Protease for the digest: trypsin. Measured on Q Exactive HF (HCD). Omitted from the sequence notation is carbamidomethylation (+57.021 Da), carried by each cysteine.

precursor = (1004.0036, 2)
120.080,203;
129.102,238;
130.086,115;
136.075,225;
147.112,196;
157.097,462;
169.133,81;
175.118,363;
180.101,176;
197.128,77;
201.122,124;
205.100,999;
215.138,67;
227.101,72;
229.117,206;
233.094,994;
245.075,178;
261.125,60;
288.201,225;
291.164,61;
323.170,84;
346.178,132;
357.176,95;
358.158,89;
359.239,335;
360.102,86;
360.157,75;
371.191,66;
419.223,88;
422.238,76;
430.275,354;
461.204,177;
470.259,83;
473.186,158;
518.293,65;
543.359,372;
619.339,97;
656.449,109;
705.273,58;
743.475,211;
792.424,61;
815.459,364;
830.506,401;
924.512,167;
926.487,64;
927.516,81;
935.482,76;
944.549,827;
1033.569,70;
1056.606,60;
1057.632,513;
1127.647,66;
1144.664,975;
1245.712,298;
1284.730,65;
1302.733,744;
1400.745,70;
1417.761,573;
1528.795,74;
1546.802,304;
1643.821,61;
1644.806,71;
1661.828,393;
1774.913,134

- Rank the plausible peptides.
  TMLDEDGTSLNSSILAALR
Confidence in the match: secure

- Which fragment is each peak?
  [(175.118, "y1"), (288.201, "y2"), (359.239, "y3"), (430.275, "y4"), (543.359, "y5"), (656.449, "y6"), (743.475, "y7"), (830.506, "y8"), (944.549, "y9"), (1057.632, "y10"), (1144.664, "y11"), (1245.712, "y12"), (1302.733, "y13"), (1417.761, "y14"), (1546.802, "y15"), (1661.828, "y16"), (1774.913, "y17"), (233.094, "b2"), (346.178, "b3"), (461.204, "b4"), (705.273, "b6"), (927.516, "y9-NH3"), (1127.647, "y11-NH3"), (1284.730, "y13-H2O"), (1400.745, "y14-NH3"), (1528.795, "y15-H2O"), (1643.821, "y16-H2O"), (1644.806, "y16-NH3"), (205.100, "a2"), (201.122, "internal SL"), (229.117, "internal LD"), (245.075, "internal DE"), (358.158, "internal LDE"), (360.102, "internal DED"), (360.157, "internal MLD"), (473.186, "internal LDED")]

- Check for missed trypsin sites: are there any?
  Zero.

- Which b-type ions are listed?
  b2, b3, b4 and b6.

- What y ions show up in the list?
  y1, y2, y3, y4, y5, y6, y7, y8, y9, y10, y11, y12, y13, y14, y15, y16 and y17.

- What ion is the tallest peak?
  m/z 205.100 is identified as a2, representing the first 2 residues (TM), charge 1+, minus CO.